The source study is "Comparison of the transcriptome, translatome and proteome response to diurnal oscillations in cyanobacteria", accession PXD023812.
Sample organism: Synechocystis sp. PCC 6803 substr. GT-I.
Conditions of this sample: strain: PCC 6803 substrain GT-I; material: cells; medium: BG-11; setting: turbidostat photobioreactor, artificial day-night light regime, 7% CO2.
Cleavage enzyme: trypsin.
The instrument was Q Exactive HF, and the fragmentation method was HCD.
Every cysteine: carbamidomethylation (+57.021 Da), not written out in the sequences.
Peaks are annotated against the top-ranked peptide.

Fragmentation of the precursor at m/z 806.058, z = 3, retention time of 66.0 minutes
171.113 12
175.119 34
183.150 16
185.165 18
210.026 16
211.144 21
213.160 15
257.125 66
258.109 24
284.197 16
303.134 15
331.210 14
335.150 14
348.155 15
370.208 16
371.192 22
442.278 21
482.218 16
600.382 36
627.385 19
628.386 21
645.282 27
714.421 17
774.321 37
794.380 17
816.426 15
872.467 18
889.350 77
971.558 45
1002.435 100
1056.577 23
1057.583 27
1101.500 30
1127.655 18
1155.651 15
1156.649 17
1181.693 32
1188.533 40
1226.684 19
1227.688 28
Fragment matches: y1 (175.119), y2 (335.150), y3 (482.218), y4 (645.282), y5 (774.321), y6 (889.350), y7 (1002.435), y8 (1101.500), y9 (1188.533), b3 (257.125), b4 (370.208), b8 (816.426), AV internal (171.113), VI-28 internal (185.165), VI internal (213.160), FEA internal (348.155)
Match: GAQIFEAVGLNQSVIDEYFCR (99%)
Modifications: only the fixed ones; Matched intensity: 51%; Protein match: Ferredoxin-dependent glutamate synthase 1 (gltB, P55037); Organism: Synechocystis sp.; Observed mass: 2415.152 Da